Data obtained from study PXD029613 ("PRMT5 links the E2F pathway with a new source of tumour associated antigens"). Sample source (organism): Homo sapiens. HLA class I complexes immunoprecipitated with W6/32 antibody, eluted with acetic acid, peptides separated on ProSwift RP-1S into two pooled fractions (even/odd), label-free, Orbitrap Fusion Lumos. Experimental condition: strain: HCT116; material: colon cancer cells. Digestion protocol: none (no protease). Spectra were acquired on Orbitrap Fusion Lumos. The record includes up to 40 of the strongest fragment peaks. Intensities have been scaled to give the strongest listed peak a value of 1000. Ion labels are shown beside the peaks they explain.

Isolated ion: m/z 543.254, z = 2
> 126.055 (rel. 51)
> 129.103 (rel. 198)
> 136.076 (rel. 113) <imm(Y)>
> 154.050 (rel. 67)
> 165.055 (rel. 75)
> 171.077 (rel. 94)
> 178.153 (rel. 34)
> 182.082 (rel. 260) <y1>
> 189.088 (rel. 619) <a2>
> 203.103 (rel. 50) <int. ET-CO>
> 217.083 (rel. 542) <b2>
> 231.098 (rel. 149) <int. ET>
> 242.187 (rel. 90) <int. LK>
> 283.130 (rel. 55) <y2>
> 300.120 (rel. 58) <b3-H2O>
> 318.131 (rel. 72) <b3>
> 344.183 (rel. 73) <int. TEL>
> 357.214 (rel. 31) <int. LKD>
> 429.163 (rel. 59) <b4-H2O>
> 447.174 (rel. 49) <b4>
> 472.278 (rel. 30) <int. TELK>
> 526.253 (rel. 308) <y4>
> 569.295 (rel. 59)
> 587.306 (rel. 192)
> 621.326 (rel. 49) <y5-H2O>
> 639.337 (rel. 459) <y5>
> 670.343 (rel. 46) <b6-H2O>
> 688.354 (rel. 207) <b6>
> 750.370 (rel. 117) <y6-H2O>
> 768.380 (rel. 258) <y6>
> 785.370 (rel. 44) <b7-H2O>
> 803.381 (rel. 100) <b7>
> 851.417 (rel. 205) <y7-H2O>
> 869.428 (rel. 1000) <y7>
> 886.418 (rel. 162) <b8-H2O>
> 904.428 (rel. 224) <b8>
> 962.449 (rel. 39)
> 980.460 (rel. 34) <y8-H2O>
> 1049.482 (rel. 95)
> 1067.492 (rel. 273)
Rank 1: SETELKDTY (99%)
PTMs: none
Elemental formula: C46H72N10O20
Theoretical neutral mass: 1084.4924 Da
Backbone bonds with an ion: 7 of 8
From protein: 26S proteasome non-ATPase regulatory subunit 2 (PSMD2, Q13200)